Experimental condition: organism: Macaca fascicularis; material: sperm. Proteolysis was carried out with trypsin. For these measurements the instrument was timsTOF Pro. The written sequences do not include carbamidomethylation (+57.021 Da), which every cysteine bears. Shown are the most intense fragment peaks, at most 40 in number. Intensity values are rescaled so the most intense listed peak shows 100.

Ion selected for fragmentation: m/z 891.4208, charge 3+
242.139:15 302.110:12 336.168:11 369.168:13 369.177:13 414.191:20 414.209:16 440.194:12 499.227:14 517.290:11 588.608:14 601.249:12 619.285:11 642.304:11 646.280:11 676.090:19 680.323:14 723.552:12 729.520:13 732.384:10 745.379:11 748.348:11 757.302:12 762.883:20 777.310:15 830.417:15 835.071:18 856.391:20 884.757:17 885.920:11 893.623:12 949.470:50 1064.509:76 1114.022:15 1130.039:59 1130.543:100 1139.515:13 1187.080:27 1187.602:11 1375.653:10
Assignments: b4 414.191, y4 517.290, b6 646.280, b7-H2O 757.302, y15^2 949.470, y17^2 1064.509, y18^2 1130.039, y18^2 M+1 1130.543
Call: DGQLMTELFNQLESQHHFQIEK
Estimated confidence: 60%
Neutral mass: 2671.241 Da